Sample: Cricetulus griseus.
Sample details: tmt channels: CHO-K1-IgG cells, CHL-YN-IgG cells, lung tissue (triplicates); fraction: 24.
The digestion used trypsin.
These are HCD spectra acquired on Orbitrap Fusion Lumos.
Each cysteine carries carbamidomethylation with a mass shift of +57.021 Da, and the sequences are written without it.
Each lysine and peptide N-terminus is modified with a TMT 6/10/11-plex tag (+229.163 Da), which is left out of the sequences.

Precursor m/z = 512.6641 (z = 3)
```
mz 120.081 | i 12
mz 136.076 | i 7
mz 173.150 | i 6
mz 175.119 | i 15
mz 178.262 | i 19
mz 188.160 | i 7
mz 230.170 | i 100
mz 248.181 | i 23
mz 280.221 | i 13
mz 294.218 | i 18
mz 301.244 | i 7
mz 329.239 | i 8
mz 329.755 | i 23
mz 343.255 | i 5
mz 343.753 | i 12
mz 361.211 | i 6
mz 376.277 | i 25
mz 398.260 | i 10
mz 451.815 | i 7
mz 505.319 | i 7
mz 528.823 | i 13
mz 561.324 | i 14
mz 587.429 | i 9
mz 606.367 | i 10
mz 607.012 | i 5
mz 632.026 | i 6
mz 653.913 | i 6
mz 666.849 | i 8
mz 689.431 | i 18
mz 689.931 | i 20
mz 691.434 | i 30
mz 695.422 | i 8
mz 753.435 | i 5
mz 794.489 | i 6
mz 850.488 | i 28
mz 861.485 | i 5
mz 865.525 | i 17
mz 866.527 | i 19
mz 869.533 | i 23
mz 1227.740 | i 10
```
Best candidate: KVPFTEK
Certainty: almost certain
Formula: C64[13C]12H125N12[15N]3O17
Share of listed intensity explained: 38%
Bonds covered: 6 of 6
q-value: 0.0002
Observed mass: 1534.970 Da
Annotated peaks: 376.277 -> y1 +K | 505.319 -> y2 +E | 606.367 -> y3 +T | 753.435 -> y4 +F | 850.488 -> y5 +P | 587.429 -> b1 +K | 294.218 -> b1++ | 343.753 -> b2++ +V | 120.081 -> F immonium | 230.170 -> intact tag